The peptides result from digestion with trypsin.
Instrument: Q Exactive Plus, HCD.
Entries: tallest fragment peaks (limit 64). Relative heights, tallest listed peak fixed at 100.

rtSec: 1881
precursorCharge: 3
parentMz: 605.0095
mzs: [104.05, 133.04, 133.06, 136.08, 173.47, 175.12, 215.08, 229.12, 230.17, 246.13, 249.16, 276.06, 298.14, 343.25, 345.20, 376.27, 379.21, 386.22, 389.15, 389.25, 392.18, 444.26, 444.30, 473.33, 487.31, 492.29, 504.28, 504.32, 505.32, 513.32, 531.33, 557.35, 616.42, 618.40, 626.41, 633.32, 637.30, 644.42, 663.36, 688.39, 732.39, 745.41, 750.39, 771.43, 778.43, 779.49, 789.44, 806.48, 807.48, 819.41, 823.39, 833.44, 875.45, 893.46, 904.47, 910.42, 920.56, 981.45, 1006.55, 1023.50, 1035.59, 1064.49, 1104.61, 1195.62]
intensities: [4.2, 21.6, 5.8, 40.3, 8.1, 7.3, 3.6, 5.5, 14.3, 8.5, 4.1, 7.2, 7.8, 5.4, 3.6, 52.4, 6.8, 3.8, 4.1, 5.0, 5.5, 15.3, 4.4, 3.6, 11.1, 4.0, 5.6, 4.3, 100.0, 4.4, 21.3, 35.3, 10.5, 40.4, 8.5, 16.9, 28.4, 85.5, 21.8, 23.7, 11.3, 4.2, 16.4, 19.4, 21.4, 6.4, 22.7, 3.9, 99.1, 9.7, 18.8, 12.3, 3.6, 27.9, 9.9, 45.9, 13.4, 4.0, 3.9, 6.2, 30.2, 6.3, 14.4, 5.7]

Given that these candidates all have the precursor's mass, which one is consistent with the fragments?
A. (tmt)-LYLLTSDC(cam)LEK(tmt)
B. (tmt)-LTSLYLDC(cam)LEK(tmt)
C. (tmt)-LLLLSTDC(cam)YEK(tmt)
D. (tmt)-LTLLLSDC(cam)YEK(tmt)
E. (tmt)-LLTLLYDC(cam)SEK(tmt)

Select B ((tmt)-LTSLYLDC(cam)LEK(tmt)).

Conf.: 99%
What each peak is:
133.04,Imm-C(cam)
136.08,Imm-Y
229.12,internal LD
230.17,tag ion
276.06,internal DC(cam)
343.25,b1
376.27,y1
389.15,internal LDC(cam)
392.18,internal YLD
444.30,b2
487.31,y2-H2O
505.32,y2
513.32,b3-H2O
531.33,b3
616.42,a4
618.40,y3
626.41,b4-H2O
644.42,b4
778.43,y4
779.49,a5
807.48,b5
875.45,y5-H2O
893.46,y5
920.56,b6
1006.55,y6
1035.59,b7
1195.62,b8
Probably mixed in: (tmt)-DVIMTLSC(cam)GNLGFR [z=3] - y1 175.12, y3 379.21, b2 444.26, y4 492.29, b3 557.35, y6 663.36, b4 688.39, b5 789.44, y7 823.39, y8 910.42, y9 1023.50